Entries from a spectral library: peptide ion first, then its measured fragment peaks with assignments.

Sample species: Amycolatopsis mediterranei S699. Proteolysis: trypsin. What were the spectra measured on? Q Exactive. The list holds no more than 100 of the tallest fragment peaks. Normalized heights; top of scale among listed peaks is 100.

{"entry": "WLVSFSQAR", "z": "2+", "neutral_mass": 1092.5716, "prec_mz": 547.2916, "peaks": [[86.097,20,"Imm-L/I"],[89.060,8],[92.017,3],[120.081,7,"Imm-F"],[129.103,3],[130.065,9],[132.081,4],[133.085,8],[159.091,25,"Imm-W"],[170.060,12],[175.118,8,"y1"],[177.112,2],[178.053,16],[187.087,4],[200.143,11],[210.025,9],[227.154,9],[255.148,34],[272.175,76,"a2"],[283.143,11],[300.170,33,"b2"],[461.243,9,"y4"],[523.295,8],[608.311,12,"y5"],[695.346,52,"y6"],[776.392,3],[794.413,100,"y7"],[907.503,23,"y8"],[908.488,10]]}
Probability correct: 99%

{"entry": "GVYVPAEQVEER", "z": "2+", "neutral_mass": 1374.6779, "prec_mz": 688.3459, "peaks": [[129.102,4,"a2"],[136.075,65,"Imm-Y"],[157.096,4,"b2"],[160.043,3],[169.097,3,"internal PA"],[173.129,3],[178.052,19],[208.917,13],[210.025,10],[235.143,10],[275.139,4],[304.160,4,"y2"],[320.159,54,"b3"],[443.967,3],[479.232,14,"y8^2+"],[660.328,3,"y5"],[789.368,4,"y6"],[860.404,5,"y7"],[957.463,100,"y8"],[1056.517,10,"y9"]]}
Probability correct: 99%

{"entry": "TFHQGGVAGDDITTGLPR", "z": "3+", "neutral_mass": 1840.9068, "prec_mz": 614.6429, "peaks": [[129.066,1,"internal AG"],[129.102,8,"internal GV-CO"],[130.065,4],[130.086,2],[136.076,5],[141.103,1],[143.118,1,"internal VA-CO"],[155.081,1],[157.097,2,"internal GV"],[157.133,2],[159.077,1,"internal TG"],[159.092,5],[160.043,1],[167.093,1],[171.113,1,"internal VA"],[173.056,4,"internal GD"],[175.105,1],[175.119,6,"y1"],[178.054,5],[183.076,2],[185.092,2,"internal TT-H2O"],[185.129,1],[187.145,2,"internal IT-CO"],[199.107,1],[201.122,8],[203.103,4,"internal TT"],[210.025,9],[215.139,2,"internal IT"],[216.098,1],[217.119,4],[221.128,5,"a2"],[226.119,1],[227.102,1],[231.062,2,"internal DD"],[244.093,5,"internal AGD"],[255.145,11,"y2-NH3"],[266.125,6,"internal HQ"],[270.072,1],[272.171,19,"y2"],[288.083,8,"internal GDD"],[291.671,4],[297.159,2],[304.681,4],[311.172,4],[313.684,2,"y6-H2O^2+"],[337.189,1],[350.182,7],[359.119,11,"internal AGDD"],[365.181,1],[368.170,1,"b3-H2O"],[385.255,5,"y3"],[385.701,2],[386.179,8,"b3"],[396.186,2],[399.695,1,"b8^2+"],[426.200,1],[442.208,1],[442.277,42,"y4"],[442.343,2],[444.207,2],[453.213,1],[479.237,2],[485.722,4,"b10^2+"],[499.299,2],[500.258,6],[514.239,8,"b4"],[526.249,2],[543.235,7,"b11^2+"],[543.323,49,"y5"],[550.265,2],[571.267,2,"b5"],[585.782,1],[600.346,2],[604.637,2],[608.348,9],[626.359,2,"y6-H2O"],[628.285,8,"b6"],[644.372,100,"y6"],[661.340,2],[699.352,7,"a7"],[709.338,2,"b7-H2O"],[727.350,24,"b7"],[741.418,5],[757.460,11,"y7"],[798.384,14,"b8"],[822.413,2],[837.351,5],[855.409,1,"b9"],[856.420,1,"b9 isotope"],[857.426,2],[872.478,7,"y8"],[875.442,2],[906.446,4],[970.430,4,"b10"],[1013.472,2],[1044.528,6,"y10"],[1085.465,41,"b11"],[1198.541,5,"b12"],[1219.615,2]]}
Probability correct: 99%

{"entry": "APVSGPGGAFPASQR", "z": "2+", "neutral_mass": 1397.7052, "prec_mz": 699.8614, "peaks": [[120.081,4,"Imm-F"],[129.102,10],[136.076,9],[141.102,30,"a2"],[169.097,62,"b2"],[169.132,20,"internal PV-CO"],[175.119,6,"y1"],[178.053,18],[197.129,15,"internal PV"],[208.275,14],[210.025,15],[250.155,4,"b3-H2O"],[266.150,5,"internal PVS-H2O"],[268.166,17,"b3"],[283.142,6],[284.160,4,"internal PVS"],[337.186,6,"b4-H2O"],[341.181,10,"internal PVSG"],[355.197,13,"b4"],[384.224,5,"a5"],[394.208,11,"b5-H2O"],[412.217,11,"b5"],[494.253,24,"y10^2+"],[511.300,6],[522.763,11,"y11^2+"],[558.297,44,"y5"],[566.282,4,"y12^2+"],[664.340,16,"y14^2+"],[705.365,19,"y6"],[776.399,12,"y7"],[824.431,4],[827.524,4],[833.423,17,"y8"],[834.437,4],[890.442,14,"y9"],[987.498,73,"y10"],[1044.521,66,"y11"],[1131.553,100,"y12"],[1230.619,27,"y13"]]}
Probability correct: 99%